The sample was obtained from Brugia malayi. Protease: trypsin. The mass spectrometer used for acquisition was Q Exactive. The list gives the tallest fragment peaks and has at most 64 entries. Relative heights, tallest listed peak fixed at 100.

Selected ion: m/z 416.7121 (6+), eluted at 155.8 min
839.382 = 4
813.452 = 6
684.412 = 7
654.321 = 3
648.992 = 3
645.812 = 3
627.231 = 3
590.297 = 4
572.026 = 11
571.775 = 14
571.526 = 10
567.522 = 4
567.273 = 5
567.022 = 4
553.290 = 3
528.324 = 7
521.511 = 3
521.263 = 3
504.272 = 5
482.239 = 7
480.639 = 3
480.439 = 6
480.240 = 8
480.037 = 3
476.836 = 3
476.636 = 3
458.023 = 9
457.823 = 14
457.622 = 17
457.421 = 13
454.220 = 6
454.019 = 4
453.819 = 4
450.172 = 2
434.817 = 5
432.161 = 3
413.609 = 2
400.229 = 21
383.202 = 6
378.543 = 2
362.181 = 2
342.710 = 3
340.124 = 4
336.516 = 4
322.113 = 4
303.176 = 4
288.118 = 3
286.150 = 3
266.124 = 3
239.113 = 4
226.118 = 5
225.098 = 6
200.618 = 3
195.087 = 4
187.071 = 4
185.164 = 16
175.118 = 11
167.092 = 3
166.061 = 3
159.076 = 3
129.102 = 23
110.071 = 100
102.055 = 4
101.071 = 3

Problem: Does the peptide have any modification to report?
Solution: Yes, namely deamidation on N14.

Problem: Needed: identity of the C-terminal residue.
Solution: It is arginine (R).

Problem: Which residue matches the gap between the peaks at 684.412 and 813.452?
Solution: Peak-to-peak difference 129.040; matches glutamate (E), residue mass 129.043.

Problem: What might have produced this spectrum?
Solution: VIDSHTGEVLHQGN(+0.98)GHEGVKPQR (95%)

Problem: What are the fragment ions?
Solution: H immonium (110.071); y3 (400.229); a2 (185.164); y1 (175.118); y13(3+) (482.239); y6 (684.412); y4 (528.324); y3-NH3 (383.202); y7 (813.452); internal SH (225.098); internal PQ (226.118); y9(2+) (504.272); y11(2+) (590.297); internal GH (195.087); internal DSH (340.124); internal HT (239.113); y9(3+) (336.516); y2 (303.176); internal DSH-H2O (322.113); E immonium (102.055); b8 (839.382); internal GE (187.071); y3(2+) (200.618); internal TGE (288.118); y6(2+) (342.710); internal GH-CO (167.092); internal HQ (266.124); y12-NH3(2+) (645.812); y2-NH3 (286.150); y12(2+) (654.321); internal TG (159.076); Q immonium (101.071); y20(6+) (362.181)